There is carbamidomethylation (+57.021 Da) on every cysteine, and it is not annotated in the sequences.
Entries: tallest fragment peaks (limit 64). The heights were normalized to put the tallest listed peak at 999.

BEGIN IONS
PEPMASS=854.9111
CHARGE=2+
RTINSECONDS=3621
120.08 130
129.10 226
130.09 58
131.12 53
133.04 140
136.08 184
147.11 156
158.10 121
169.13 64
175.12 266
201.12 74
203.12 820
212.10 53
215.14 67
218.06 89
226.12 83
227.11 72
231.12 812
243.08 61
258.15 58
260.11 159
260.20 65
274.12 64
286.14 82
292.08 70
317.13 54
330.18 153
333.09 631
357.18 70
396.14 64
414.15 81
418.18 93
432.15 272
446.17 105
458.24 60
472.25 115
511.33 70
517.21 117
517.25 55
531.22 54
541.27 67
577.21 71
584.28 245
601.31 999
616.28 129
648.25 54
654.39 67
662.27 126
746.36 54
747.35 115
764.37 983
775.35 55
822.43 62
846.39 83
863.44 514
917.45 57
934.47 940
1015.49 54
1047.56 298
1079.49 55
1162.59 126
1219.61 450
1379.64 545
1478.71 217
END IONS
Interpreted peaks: y1 +R 175.12, y6 601.31, y7 +Y 764.37, y8 +V 863.44, y9 +A 934.47, y10 +I 1047.56, y11 +D 1162.59, y12 +G 1219.61, y13 +C 1379.64, y14 +V 1478.71, b2 +MV 231.12, b3 +V 330.18, b6 +CGD 662.27, b7 +I 775.35, b8 +A 846.39, y6-NH3 584.28, y7-H2O 746.36, y9-NH3 917.45, a2 203.12, a7 747.35, int. CG 218.06, int. VC 260.11, int. GDI 286.14, int. VCG 317.13, int. CGD 333.09, int. GDIA 357.18, int. VCGD 432.15, int. CGDI 446.17, Imm-C(cam) 133.04, Imm-Y 136.08
Top candidate: MVVCGDIAVYPSGNAR
Confidence: confident
Mods: only the fixed ones
Chemical formula: C72H117N21O23S2
Protein: Hydroxymethylglutaryl-CoA synthase, mitochondrial (HMGCS2, P54868)
Protein positions: 191-206
Protein's organism: Homo sapiens

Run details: Material from Homo sapiens was analysed. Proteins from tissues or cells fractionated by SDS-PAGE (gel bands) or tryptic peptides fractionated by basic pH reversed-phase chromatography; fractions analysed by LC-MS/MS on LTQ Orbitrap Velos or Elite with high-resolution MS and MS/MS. The sample: clinical group: histologically normal; time: fetal; material: liver; extract: basic reversed-phase peptide fractionation; method: basic reversed-phase fractionation, LTQ Orbitrap Elite; fraction: 12. The data were collected using HCD fragmentation.